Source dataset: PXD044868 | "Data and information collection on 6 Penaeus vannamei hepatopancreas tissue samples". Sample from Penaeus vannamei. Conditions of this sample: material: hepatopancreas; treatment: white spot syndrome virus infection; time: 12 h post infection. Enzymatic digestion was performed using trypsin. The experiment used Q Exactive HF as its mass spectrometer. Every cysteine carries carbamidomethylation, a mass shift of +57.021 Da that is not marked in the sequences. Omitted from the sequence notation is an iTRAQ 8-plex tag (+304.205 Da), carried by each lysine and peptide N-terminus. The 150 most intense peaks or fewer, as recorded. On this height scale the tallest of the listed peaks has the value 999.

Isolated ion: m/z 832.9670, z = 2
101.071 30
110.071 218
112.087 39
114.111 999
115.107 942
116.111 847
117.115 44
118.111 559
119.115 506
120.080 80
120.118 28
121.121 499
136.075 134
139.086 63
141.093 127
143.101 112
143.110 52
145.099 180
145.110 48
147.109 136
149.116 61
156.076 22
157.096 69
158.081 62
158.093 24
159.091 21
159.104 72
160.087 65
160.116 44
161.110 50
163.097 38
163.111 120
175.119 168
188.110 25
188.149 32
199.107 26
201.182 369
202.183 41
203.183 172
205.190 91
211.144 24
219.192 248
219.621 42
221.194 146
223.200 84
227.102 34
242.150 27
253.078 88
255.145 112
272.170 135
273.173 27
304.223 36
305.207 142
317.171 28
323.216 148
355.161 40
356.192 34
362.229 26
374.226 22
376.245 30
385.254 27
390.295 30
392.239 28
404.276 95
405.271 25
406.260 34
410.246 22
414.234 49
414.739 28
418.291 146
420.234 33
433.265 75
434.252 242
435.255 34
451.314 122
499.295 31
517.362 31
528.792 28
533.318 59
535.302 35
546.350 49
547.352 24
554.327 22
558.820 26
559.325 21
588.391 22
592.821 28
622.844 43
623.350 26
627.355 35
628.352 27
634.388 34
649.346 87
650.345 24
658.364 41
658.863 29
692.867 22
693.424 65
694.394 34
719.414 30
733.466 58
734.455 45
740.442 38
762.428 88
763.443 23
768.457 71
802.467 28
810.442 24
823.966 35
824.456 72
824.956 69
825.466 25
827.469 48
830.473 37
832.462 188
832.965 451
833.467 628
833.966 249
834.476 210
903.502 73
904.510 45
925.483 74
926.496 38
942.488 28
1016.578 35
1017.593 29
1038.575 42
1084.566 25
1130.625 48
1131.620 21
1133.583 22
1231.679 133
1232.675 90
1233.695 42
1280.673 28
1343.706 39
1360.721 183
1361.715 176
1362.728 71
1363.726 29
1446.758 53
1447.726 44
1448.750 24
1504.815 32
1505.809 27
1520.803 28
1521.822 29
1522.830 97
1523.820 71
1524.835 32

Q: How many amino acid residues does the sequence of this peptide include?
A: 11 residues.

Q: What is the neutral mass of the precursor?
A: In daltons, 1663.919, from (m/z − 1.00728) × 2.

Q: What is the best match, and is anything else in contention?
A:
1) ETNLYIQNIPR	99%

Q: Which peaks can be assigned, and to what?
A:
imm. Q: 101.071
imm. R-NH3: 112.087
reporter: 114.111
reporter: 115.107
reporter: 116.111
reporter: 117.115
reporter: 118.111
reporter: 119.115
reporter: 120.118
reporter: 121.121
imm. Y: 136.075
y1-NH3: 158.093
y1: 175.119
y2-NH3: 255.145
y2: 272.170
y2 13C: 273.173
int. IQN: 356.192
y3: 385.254
a1: 406.260
b1: 434.252
b1 13C: 435.255
y4: 499.295
b2: 535.302
y5: 627.355
b3: 649.346
b3 13C: 650.345
y6: 740.442
b4: 762.428
prec-H2O++: 823.966
prec-NH3++: 824.456
prec-NH3++ 13C: 824.956
prec++: 832.965
prec++ 13C: 833.467
prec++ 13C2: 833.966
y7: 903.502
y7 13C: 904.510
b5: 925.483
y8: 1016.578
b6: 1038.575
y9: 1130.625
y9 13C: 1131.620
y10: 1231.679
y10 13C: 1232.675
b8: 1280.673

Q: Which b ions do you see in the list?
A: b1, b2, b3, b4, b5, b6 and b8.

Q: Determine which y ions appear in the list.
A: y1, y2, y3, y4, y5, y6, y7, y8, y9 and y10.

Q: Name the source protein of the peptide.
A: Sex-lethal variant 3 (Sxl, A0A2U7QNW1), residues 105 to 115; it is shared, with other genes numbering 1.

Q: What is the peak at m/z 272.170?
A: m/z 272.170 is labelled y2, which refers to the last 2 residues (PR), charge 1+.